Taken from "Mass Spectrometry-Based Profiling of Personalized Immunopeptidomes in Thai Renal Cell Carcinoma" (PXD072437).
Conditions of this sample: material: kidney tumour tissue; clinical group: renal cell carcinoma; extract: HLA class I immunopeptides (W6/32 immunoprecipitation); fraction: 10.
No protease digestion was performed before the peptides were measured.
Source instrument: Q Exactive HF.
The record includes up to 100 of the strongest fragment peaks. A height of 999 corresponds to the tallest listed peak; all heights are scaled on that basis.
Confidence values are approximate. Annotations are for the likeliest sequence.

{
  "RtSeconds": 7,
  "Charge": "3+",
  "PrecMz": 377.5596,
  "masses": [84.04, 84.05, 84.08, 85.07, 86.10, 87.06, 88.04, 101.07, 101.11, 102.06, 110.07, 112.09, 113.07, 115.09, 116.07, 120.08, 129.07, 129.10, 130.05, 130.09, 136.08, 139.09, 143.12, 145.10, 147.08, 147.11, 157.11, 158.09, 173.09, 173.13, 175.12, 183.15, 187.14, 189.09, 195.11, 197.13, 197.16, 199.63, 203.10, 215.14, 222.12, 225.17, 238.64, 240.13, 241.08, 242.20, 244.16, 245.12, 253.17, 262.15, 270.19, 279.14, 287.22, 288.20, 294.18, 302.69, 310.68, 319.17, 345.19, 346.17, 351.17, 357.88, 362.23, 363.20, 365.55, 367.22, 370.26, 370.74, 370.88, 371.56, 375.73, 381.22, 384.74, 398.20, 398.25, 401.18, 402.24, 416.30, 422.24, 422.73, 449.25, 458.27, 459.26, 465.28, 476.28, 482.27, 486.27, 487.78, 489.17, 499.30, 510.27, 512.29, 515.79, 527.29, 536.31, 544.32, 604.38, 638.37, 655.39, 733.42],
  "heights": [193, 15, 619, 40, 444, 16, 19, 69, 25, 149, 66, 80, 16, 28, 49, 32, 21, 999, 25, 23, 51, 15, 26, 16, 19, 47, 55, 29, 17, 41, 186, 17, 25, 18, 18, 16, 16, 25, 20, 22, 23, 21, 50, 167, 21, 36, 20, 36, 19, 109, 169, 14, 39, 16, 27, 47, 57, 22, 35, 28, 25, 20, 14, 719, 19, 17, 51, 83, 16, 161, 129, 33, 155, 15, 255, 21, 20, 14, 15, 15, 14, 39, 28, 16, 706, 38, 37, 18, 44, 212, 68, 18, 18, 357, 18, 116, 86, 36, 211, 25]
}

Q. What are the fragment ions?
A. 175.12 is y1 +R, 262.15 is y2 +S, 363.20 is y3 +T, 476.28 is y4 +L, 238.64 is y4++, 604.38 is y5 +K, 302.69 is y5++, 733.42 is y6 +E, 270.19 is b2 +RL, 398.25 is b3 +Q, 199.63 is b3++, 527.29 is b4 +E, 655.39 is b5 +K, 384.74 is b6++ +L, 157.11 is y1-H2O, 158.09 is y1-NH3, 245.12 is y2-NH3, 345.19 is y3-H2O, 346.17 is y3-NH3, 458.27 is y4-H2O, 294.18 is y5-NH3++, 422.24 is y7-H2O++, 422.73 is y7-NH3++, 253.17 is b2-NH3, 381.22 is b3-NH3, 510.27 is b4-NH3, 638.37 is b5-NH3, 375.73 is b6-H2O++, 242.20 is a2, 370.26 is a3, 499.30 is a4, 371.56 is precursor-H2O+++, 187.14 is internal LT-CO, 189.09 is internal TS, 197.13 is internal LT-H2O, 215.14 is internal LT, 84.04 is Imm-E-H2O, 84.08 is Imm-K-NH3, 86.10 is Imm-L/I, 101.07 is Imm-Q, 101.11 is Imm-K, 102.06 is Imm-E, 112.09 is Imm-R-NH3

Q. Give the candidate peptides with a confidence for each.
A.
- RLQEKLTSR 99%

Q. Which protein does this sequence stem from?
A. Unconventional myosin-If (MYO1F, O00160), residues 316 to 324.

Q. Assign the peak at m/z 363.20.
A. Assignment for m/z 363.20: y3, i.e. the last 3 residues (TSR), charge 1+.

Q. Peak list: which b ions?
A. b2, b3, b4, b5 and b6.